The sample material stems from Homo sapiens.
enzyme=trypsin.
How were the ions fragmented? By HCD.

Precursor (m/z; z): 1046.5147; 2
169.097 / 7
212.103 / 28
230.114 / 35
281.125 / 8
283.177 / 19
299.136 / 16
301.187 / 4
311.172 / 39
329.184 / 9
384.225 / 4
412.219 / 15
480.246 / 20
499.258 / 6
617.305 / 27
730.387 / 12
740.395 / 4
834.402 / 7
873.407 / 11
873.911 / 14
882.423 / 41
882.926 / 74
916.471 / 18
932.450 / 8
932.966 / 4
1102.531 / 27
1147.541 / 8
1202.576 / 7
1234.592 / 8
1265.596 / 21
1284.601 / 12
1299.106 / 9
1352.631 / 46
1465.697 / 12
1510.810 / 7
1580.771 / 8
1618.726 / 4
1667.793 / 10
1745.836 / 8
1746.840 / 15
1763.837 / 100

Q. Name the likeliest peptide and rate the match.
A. {"[+43.0058]-VSVPSNLSYGEWLHGFEK": 0.99}

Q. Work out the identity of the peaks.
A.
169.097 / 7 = unassigned
212.103 / 28 = b2-H2O+
230.114 / 35 = b2+
281.125 / 8 = internal PSN-H2O
283.177 / 19 = unassigned
299.136 / 16 = internal PSN
301.187 / 4 = a3+
311.172 / 39 = b3-H2O+
329.184 / 9 = b3+
384.225 / 4 = unassigned
412.219 / 15 = internal PSNL
480.246 / 20 = y4+
499.258 / 6 = unassigned
617.305 / 27 = y5+
730.387 / 12 = y6+
740.395 / 4 = b7+
834.402 / 7 = unassigned
873.407 / 11 = unassigned
873.911 / 14 = y15-NH3++
882.423 / 41 = y15++
882.926 / 74 = y15++ 13C
916.471 / 18 = y7+
932.450 / 8 = unassigned
932.966 / 4 = unassigned
1102.531 / 27 = y9+
1147.541 / 8 = unassigned
1202.576 / 7 = unassigned
1234.592 / 8 = unassigned
1265.596 / 21 = y10+
1284.601 / 12 = unassigned
1299.106 / 9 = unassigned
1352.631 / 46 = y11+
1465.697 / 12 = unassigned
1510.810 / 7 = unassigned
1580.771 / 8 = unassigned
1618.726 / 4 = unassigned
1667.793 / 10 = unassigned
1745.836 / 8 = y15-H2O+
1746.840 / 15 = y15-H2O+ 13C
1763.837 / 100 = y15+

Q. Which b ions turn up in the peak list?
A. b2, b3 and b7.